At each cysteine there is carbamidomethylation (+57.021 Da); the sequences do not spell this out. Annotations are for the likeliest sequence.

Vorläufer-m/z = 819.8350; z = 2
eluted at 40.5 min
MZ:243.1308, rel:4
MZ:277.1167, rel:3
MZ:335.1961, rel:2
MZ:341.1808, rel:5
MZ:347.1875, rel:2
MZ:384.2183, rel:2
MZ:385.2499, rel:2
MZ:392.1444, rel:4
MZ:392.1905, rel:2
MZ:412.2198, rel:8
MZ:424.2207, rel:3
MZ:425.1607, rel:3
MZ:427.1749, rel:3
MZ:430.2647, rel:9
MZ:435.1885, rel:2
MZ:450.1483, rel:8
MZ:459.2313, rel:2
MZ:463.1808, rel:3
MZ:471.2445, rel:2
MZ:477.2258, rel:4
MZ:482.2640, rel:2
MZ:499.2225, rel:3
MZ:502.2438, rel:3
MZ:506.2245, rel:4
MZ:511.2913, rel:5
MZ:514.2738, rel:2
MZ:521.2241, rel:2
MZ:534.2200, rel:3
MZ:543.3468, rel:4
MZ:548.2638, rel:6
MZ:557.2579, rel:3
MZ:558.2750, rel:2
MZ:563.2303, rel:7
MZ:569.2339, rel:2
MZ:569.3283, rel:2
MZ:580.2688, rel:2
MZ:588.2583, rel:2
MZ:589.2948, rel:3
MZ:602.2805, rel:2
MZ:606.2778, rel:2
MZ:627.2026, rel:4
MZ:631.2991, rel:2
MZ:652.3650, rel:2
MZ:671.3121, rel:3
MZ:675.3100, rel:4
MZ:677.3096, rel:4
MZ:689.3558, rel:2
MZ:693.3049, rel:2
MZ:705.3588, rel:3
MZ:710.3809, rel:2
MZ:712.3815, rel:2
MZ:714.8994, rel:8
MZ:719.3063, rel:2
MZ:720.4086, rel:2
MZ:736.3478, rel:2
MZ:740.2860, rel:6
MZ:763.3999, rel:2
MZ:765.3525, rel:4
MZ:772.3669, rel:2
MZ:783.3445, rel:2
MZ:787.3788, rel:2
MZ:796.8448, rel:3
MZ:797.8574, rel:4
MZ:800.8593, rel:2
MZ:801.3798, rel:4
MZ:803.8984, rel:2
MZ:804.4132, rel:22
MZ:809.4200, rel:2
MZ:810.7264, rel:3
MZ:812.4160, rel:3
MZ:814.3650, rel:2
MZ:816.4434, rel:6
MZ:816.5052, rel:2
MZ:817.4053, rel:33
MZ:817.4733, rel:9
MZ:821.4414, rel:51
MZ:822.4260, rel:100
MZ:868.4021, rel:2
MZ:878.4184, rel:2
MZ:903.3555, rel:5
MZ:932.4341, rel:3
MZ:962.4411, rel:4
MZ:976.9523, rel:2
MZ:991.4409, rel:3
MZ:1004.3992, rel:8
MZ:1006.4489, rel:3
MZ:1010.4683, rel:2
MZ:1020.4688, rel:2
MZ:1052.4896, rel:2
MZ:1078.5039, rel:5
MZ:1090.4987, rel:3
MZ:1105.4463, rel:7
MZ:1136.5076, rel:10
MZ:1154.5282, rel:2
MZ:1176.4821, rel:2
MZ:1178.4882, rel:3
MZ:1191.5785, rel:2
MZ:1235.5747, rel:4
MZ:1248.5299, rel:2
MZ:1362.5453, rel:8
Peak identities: 627.2026 [y4]; 740.2860 [y5]; 903.3555 [y6]; 1004.3992 [y7]; 1105.4463 [y8]; 1176.4821 [y9]; 1362.5453 [y11]; 277.1167 [b2]; 392.1444 [b3]; 463.1808 [b4]; 534.2200 [b5]; 450.1483 [y3-NH3]; 435.1885 [a4]; 506.2245 [a5]
Putative peptide: FEDAATTYLCCCK [90%]
Monoisotopic mass: 1637.6524 Da; Precursor error: +1.9 ppm; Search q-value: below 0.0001; Precursor neutral mass: 1637.655 Da; Order not fixed by the main ion series: F1-E2, C10-K13

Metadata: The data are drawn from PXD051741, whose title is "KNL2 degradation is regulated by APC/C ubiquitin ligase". Sample origin: Arabidopsis thaliana. Experimental condition: extract: IgG bead affinity purification, in-gel tryptic digest. Digestion of the proteins employed trypsin. Instrument for these spectra: maXis.